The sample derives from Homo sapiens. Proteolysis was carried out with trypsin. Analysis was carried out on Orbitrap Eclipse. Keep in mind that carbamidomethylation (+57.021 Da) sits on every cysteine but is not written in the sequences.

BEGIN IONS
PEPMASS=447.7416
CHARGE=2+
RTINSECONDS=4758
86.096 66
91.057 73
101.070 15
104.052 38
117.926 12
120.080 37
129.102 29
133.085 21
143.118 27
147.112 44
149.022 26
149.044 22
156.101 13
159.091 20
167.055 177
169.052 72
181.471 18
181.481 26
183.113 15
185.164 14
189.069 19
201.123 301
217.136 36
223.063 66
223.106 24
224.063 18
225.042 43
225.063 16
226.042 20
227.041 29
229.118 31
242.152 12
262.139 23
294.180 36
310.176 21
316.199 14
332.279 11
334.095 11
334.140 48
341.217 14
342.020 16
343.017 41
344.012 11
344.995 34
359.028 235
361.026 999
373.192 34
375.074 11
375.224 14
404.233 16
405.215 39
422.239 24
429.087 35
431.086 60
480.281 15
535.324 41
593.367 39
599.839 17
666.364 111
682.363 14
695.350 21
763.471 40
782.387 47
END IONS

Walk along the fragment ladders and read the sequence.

The precursor has m/z 447.7416 and charge 2+, which gives a neutral mass of 893.469 Da.

Reading from the C-terminal end, the y series starts at water plus a proton (19.018):
y1 147.112: +128.094 = K
y2 294.180: +147.068 = F
y3 422.239: +128.059 = Q
y4 535.324: +113.085 = L/I
y5 666.364: +131.040 = M
Between the last y ion and the whole peptide (MH+): 228.11 = a gap that could be D + L/I, or E + V, or M + P

Partial sequence: [228.11 Da]MLQFK. Mass does not tell L from I, so L stands for either.

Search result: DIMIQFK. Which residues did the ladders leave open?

228.11 Da is DI, whose residues add up to 228.111.
Calculated mass 893.468 Da; observed 893.469 Da.

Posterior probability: 99%
Assigned peaks: 86.096 imm(L/I); 101.070 imm(Q); 104.052 imm(M); 120.080 imm(F); 129.102 y1-H2O; 147.112 y1; 201.123 a2; 229.118 b2; 294.180 y2; 373.192 internal MIQ; 405.215 y3-NH3; 422.239 y3; 535.324 y4; 666.364 y5